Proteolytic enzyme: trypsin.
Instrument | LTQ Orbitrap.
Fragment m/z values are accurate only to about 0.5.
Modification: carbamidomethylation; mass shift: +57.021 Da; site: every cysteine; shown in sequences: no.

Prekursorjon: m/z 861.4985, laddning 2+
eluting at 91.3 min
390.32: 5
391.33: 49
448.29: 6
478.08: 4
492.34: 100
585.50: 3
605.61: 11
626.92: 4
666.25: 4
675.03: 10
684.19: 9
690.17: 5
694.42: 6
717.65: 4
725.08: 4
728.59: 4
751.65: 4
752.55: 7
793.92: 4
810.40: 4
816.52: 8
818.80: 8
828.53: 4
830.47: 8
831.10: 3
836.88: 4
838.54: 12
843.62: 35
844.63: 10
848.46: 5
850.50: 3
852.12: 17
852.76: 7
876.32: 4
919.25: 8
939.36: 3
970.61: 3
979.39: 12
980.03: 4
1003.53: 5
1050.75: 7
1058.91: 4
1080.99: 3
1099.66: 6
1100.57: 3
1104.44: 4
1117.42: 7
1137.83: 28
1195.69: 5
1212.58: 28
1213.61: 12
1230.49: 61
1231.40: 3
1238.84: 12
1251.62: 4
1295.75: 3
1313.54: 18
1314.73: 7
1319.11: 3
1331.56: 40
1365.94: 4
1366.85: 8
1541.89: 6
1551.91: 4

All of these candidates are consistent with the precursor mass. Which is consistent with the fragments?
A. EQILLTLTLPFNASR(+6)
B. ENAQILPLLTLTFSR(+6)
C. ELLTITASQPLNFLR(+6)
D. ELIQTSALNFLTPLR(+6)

The peptide is ELIQTSALNFLTPLR(+6) (D).

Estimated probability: 0.99
Annotation: y3 (391.33); y4 (492.34); y5 (605.61); y6 (752.55); y8 (979.39); y9 (1050.75); y10 (1137.83); y11 (1238.84); y12 (1366.85); y12²⁺ (684.19); b5 (585.50); b9 (970.61); b11 (1230.49); b12 (1331.56); b14 (1541.89); y7-H2O (848.46); y12-H2O²⁺ (675.03); b8-H2O (838.54); b10-H2O (1099.66); b11-H2O (1212.58); a8 (828.53); b11-H2O isotope (1213.61); b11 isotope (1231.40)